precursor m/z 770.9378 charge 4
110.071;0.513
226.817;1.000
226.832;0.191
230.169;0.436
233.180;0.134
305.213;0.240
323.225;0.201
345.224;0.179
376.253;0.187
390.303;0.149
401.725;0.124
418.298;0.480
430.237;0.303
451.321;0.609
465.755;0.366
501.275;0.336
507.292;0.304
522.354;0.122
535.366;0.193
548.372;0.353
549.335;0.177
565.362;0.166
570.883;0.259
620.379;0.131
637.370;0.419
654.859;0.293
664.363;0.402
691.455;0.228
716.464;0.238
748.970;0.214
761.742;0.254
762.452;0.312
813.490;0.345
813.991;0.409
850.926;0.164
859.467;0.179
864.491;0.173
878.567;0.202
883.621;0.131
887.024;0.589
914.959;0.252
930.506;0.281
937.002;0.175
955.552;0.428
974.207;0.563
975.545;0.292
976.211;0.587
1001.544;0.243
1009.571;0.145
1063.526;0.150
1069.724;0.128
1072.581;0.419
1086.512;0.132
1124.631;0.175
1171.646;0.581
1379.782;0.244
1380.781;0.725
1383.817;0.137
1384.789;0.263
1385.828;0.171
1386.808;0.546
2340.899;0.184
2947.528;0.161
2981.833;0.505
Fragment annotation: {"y1 +K[TMTpro]": 451.321, "y2 +K[TMTpro]": 883.621, "y4 +SV": 1069.724, "y4^2": 535.366, "y5^2 +A": 570.883, "y7^2 +QL": 691.455, "y8^2 +D": 748.970, "y9^2 +E": 813.490, "y10^2 +F": 887.024, "y11^2 +H": 955.552, "y11^3": 637.370, "b1 +[TMTpro]-A": 376.253, "b2 +M": 507.292, "b3 +I": 620.379, "b6 +E[Dehydrated]AG": 859.467, "b7 +A": 930.506, "b8 +A": 1001.544, "b9 +A": 1072.581, "b10 +V": 1171.646, "b11^2 +H": 654.859, "immonium H": 110.071, "tag ion": 305.213, "y9^2+i": 813.991}
Peptide call: [TMTpro]-AMIE[Dehydrated]AGAAAVHFEDQLASVK[TMTpro]K[TMTpro], 0.85; else another sequence or form, 0.15
Modifications: a TMTpro tag on the N-terminus, dehydration on E4, a TMTpro tag on K20 and a TMTpro tag on K21; Explained intensity: 38%; Bonds covered: 16 of 20; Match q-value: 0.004; Neutral mass: 3079.722 Da

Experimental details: Protein digestion was performed with trypsin. For these measurements the instrument was Orbitrap Fusion Lumos.